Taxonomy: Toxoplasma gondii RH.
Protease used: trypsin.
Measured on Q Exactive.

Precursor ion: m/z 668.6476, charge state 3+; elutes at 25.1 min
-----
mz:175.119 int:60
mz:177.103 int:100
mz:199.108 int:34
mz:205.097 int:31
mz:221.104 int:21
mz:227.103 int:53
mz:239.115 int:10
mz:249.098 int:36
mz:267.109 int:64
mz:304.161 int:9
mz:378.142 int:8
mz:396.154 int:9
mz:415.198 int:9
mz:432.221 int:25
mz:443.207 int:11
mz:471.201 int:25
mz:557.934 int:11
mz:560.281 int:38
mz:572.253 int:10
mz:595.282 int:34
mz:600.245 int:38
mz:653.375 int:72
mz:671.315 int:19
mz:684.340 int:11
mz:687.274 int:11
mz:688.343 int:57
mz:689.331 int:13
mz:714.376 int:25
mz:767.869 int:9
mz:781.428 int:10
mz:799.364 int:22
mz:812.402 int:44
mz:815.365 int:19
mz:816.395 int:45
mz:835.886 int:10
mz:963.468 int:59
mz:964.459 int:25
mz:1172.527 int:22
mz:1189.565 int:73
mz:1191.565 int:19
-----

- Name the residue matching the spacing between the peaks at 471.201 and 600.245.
  The difference is 129.044, which corresponds to glutamate (E), residue mass 129.043.

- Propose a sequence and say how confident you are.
  GFEHESKPEFQQQQER (very strong, 99%)

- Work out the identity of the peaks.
  175.119 -> y1, 304.161 -> y2, 432.221 -> y3, 560.281 -> y4, 688.343 -> y5, 816.395 -> y6, 963.468 -> y7, 1189.565 -> y9, 595.282 -> y9(2+), 835.886 -> y13(2+), 205.097 -> b2, 471.201 -> b4, 600.245 -> b5, 687.274 -> b6, 815.365 -> b7, 415.198 -> y3-17, 671.315 -> y5-17, 799.364 -> y6-17, 1172.527 -> y9-17, 177.103 -> a2, 443.207 -> a4, 199.108 -> int PE-28, 227.103 -> int PE, 239.115 -> int EH-28, 249.098 -> int EH-18, 267.109 -> int EH, 378.142 -> int EHE-18, 396.154 -> int EHE

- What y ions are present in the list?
  y1, y2, y3, y4, y5, y6, y7, y9 and y13.

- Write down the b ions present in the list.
  b2, b4, b5, b6 and b7.

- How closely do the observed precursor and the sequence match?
  The calculated m/z is 668.6450, so the error is +3.8 ppm.

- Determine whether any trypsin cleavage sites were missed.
  None present.